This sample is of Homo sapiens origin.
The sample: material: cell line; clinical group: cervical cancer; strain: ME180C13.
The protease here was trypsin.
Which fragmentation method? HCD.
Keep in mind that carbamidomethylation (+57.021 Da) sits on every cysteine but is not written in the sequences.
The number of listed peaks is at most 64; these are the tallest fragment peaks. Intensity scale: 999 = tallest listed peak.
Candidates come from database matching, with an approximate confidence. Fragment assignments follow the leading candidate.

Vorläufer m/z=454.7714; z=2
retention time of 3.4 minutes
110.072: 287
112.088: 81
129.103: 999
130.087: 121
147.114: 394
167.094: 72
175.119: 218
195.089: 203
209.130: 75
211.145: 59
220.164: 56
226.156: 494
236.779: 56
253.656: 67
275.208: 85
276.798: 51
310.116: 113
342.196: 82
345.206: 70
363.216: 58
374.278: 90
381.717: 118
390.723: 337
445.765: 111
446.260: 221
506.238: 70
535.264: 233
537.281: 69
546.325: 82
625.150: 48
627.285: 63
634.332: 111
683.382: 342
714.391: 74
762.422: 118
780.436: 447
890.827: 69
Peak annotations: y1 = 147.114, y2 = 275.208, y3 = 374.278, y5 = 546.325, y6 = 683.382, y6(2+) = 342.196, y7 = 780.436, y7(2+) = 390.723, b2 = 226.156, b3 = 363.216, b5 = 535.264, b6 = 634.332, b7 = 762.422, b7(2+) = 381.717, y1-18 = 129.103, y1-17 = 130.087, b2-17 = 209.130, b3-18 = 345.206, p-18(2+) = 445.765, p-17(2+) = 446.260, int. HG-28 = 167.094, int. HG = 195.089, int. HGD = 310.116, int. PHGDV = 506.238, immonium H = 110.072
Likeliest peptide: KPHGDVKK
Estimated probability: 0.99
Calculated mass: 907.5240 Da
Mass error: +4.7 ppm
Share of listed intensity explained: 85%
Organism: Homo sapiens